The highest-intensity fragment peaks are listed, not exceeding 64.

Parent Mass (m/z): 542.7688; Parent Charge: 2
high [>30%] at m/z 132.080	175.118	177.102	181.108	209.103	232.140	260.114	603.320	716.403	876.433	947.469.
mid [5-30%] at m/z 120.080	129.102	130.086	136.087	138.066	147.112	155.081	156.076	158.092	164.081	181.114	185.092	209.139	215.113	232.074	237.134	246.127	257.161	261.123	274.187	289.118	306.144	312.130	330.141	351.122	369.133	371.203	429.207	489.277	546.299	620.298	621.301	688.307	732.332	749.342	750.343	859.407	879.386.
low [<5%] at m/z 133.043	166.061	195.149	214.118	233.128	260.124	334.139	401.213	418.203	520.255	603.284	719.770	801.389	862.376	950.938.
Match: HAC[Carbamidomethyl]IGGTNVR, probability 99%
Modified residues: carbamidomethylation on C3; Share of listed intensity explained: 53%; Bond coverage: 8 of 9; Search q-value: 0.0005; Order not shown by the fragments: T7-N8
Ion assignments: 209.103 (b2), 876.433 (y8), 181.108 (a2), 947.469 (y9), 175.118 (y1), 603.320 (y6), 716.403 (y7), 158.092 (y1-NH3), 369.133 (b3), 351.122 (b3-H2O), 232.074 (internal AC[Carbamidomethyl]), 371.203 (y3-NH3), 274.187 (y2), 859.407 (y8-NH3), 546.299 (y5), 330.141 (internal GGTN), 257.161 (y2-NH3), 489.277 (y4), 133.043 (imm(C(cam))), 214.118 (internal NV)

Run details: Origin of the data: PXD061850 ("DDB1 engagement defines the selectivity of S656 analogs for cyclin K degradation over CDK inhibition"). Material from Homo sapiens was analysed. The study characterises S656, a molecular glue degrader that drives CRL4-dependent degradation of cyclin K, found in a phenotypic screen of primary acute myeloid leukemia specimens. Whole-proteome mass spectrometry compared OCI-AML5 cells treated for 5 hours with 8 µM S656 or DMSO vehicle in biological triplicate. Sample details: strain: OCI-AML5; material: cells. Cleavage enzyme: trypsin. Acquired on Q Exactive HF with HCD.